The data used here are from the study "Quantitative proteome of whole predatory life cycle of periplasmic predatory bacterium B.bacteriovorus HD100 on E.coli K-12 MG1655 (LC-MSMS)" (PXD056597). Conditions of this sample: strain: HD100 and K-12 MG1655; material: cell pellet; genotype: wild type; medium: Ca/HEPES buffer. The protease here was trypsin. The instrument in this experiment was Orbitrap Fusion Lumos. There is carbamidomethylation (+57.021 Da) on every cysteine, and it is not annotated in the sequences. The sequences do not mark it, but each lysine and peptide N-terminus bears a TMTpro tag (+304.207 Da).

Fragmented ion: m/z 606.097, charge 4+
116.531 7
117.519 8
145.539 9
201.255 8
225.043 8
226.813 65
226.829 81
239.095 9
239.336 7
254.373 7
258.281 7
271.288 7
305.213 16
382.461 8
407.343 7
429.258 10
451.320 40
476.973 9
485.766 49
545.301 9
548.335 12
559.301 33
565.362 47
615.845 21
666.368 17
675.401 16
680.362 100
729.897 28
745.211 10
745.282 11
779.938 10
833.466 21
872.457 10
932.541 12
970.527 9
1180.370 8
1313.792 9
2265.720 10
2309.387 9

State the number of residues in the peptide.
Residues: 16.

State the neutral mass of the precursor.
2420.359 Da, the result of (m/z minus 1.00728) times 4.

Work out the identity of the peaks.
451.32 y1 | 565.36 y2 | 833.47 b5 | 970.53 b6 | 485.77 b6++ | 559.30 b7++ | 615.85 b8++ | 680.36 b9++ | 729.90 b10++ | 872.46 b13++ | 548.34 y2-NH3 | 305.21 intact tag

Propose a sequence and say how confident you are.
QASLEHFLEVVADINK
Match confidence: almost certain